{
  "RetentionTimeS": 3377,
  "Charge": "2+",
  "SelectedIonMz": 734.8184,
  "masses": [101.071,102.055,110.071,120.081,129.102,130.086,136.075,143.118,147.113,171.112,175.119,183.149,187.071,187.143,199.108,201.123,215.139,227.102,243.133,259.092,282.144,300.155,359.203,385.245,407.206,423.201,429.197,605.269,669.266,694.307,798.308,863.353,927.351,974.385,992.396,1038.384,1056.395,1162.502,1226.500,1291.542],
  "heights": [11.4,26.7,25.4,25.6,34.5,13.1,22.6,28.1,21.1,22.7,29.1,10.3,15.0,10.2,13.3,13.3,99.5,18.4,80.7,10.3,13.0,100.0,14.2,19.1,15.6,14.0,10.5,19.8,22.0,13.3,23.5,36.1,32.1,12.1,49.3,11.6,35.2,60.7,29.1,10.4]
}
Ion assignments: 175.119 y1; 407.206 y3; 669.266 y5; 798.308 y6; 927.351 y7; 1056.395 y8; 1226.500 y10; 243.133 b2; 300.155 b3; 605.269 y5-CH4SO; 863.353 y7-CH4SO; 992.396 y8-CH4SO; 1038.384 y8-H2O; 1162.502 y10-CH4SO; 1291.542 y11-CH4SO; 282.144 b3-H2O; 215.139 a2; 143.118 internal GL-CO; 171.112 internal GL; 187.071 internal EG; 259.092 internal EE; 429.197 internal EGLE; 102.055 Imm-E
First choice: IEGLEEEM[Oxidation]DTMR (confidence 55%); else IEGLEEEMDTM[Oxidation]R (confidence 45%)
Localization is not certain.
Protein's organism: Drosophila melanogaster

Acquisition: Species sampled: Drosophila melanogaster. Digestion enzyme: trypsin. Measured on Q Exactive (HCD).